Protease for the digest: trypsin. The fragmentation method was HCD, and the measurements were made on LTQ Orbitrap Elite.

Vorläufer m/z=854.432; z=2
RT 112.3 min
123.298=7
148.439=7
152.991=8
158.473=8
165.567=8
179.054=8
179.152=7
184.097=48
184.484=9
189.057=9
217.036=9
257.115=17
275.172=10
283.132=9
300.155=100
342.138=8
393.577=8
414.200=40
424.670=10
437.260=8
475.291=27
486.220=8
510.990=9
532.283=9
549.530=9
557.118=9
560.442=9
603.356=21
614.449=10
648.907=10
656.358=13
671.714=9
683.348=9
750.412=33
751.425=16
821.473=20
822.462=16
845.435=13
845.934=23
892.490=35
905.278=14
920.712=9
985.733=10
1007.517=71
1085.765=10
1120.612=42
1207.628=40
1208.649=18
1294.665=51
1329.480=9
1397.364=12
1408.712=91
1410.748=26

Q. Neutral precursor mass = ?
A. The expression (m/z − 1.00728) × 2 evaluates to 1706.849 Da.

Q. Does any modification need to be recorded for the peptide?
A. Yes, succinylation on K2.

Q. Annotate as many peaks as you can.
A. y2 (275.172), y4 (475.291), y5 (603.356), y6 (750.412), y8 (892.490), y9 (1007.517), y10 (1120.612), y11 (1207.628), y12 (1294.665), y13 (1408.712), b2 (300.155), b3 (414.200), b2-NH3 (283.132), b6-H2O (683.348), precursor-H2O(2+) (845.435), precursor-H2O(2+) iso1 (845.934)

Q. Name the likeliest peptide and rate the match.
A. AK(succ)NSSIDAAFQSLQK, 90%

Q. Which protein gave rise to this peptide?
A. ATP synthase subunit 5, mitochondrial (ATP5, P09457), residues 45 to 59.

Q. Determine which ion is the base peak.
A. m/z 300.155 is labelled b2, which refers to the first 2 residues (AK), charge 1+.

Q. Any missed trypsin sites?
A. There are none.